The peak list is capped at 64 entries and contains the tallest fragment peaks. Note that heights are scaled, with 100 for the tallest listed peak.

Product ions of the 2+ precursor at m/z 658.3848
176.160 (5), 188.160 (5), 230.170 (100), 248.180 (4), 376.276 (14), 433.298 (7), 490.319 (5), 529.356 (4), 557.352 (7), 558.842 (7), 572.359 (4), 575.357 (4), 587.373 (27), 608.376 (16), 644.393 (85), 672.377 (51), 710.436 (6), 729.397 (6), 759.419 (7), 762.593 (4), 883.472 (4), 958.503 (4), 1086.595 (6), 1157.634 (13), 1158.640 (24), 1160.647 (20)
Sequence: [+229.1629]-VK[+100.0160]DGPGGK[+229.1629]
Confidence in the match: fairly high
Mass error: +0.1 ppm | Protein match: Sterol carrier protein 2 (Scp2, P32020) | Residues: 463-470 | Protein's organism: Mus musculus
Explained peaks:
mz,ion
230.170,tag ion
376.276,y1
433.298,y2
490.319,y3
529.356,a2
557.352,b2
587.373,y4
644.393,y5
672.377,b3
729.397,b4
759.419,y6
883.472,b6

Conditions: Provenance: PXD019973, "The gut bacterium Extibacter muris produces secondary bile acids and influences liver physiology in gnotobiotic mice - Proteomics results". The sample material stems from Mus musculus. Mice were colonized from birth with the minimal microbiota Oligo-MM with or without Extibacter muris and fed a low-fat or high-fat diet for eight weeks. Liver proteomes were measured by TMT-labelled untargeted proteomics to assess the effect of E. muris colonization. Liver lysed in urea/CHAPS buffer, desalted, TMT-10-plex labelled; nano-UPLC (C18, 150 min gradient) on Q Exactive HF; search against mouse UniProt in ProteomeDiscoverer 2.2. Proteolytic enzyme: trypsin. Acquisition instrument: Q Exactive HF.